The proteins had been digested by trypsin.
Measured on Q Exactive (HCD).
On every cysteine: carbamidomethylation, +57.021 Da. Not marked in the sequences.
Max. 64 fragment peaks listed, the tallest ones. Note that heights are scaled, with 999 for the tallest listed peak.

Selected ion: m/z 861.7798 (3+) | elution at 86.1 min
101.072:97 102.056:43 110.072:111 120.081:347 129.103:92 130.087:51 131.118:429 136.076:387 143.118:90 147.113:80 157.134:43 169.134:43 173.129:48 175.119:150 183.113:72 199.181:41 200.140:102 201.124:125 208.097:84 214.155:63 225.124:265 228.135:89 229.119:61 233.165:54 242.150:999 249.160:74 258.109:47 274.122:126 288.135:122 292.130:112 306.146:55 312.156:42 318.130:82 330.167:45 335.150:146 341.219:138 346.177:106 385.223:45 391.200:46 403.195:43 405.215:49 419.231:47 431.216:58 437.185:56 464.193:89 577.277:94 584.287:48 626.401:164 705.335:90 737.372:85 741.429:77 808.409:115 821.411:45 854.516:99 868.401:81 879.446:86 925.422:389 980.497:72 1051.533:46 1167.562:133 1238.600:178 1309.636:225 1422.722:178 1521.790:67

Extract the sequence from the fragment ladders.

The neutral mass of the precursor (m/z 861.7798, 3+) is 2582.318 Da.

Series: y; read from: C-terminus; start: water plus a proton (19.018):
y1 175.119: +156.101 = R
y2 335.150: +160.031 = C(+57.02)
y3 464.193: +129.043 = E
y4 577.277: +113.084 = L/I
y5 705.335: +128.058 = Q
y6 868.401: +163.066 = Y
y7 925.422: +57.021 = G
y? 1167.562: +242.140 = tentatively E + L/I, or K + N, order unknown
y? 1238.600: +71.038 = A
y? 1309.636: +71.036 = A
y? 1422.722: +113.086 = L/I
y? 1521.790: +99.068 = V
Final y -> MH+: 1061.53 = a gap (residues unknown)

The b ladder begins at 1.007 (a proton) and is read from the N-terminus:
b2 242.150: +241.143 = tentatively L/I + Q, order unknown
b3 341.219: +99.069 = V

Between the cleavages of b 341.219 and y 1521.790, by the precursor mass: 721.32 = a gap (residues unknown)

The steps fix <241.143>V<721.32>VLAA<242.140>GYQLECR, where a mass stands for residues that they leave open. L = Leu or Ile.

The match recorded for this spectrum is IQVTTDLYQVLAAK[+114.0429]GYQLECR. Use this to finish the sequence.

IQ weighs 241.143, for the gap of 241.143.
TTDLYQ weighs 721.328, for the gap of 721.32.
K[+114.0429] weighs 242.138, for the gap of 242.140.
Total: 2582.316 Da calculated, 2582.318 Da from the precursor.

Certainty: confident
Fragment assignments: 101.07 is immonium Q, 102.06 is immonium E, 136.08 is immonium Y, 173.13 is VT-CO internal, 175.12 is y1, 183.11 is VT-H2O internal, 200.14 is QV-CO internal, 201.12 is VT internal, 214.16 is a2, 225.12 is b2-NH3, 228.14 is QV internal, 229.12 is DL internal, 242.15 is b2, 292.13 is YQ internal, 312.16 is TDL-H2O internal, 318.13 is TTD internal, 330.17 is TDL internal, 335.15 is y2, 341.22 is b3, 385.22 is AAK[+114.0429] internal, 391.20 is YQV internal, 405.22 is LYQ internal, 431.22 is TTDL internal, 464.19 is y3, 577.28 is y4, 584.29 is y8++, 705.34 is y5, 868.40 is y6, 925.42 is y7, 1167.56 is y8, 1238.60 is y9, 1309.64 is y10, 1422.72 is y11, 1521.79 is y12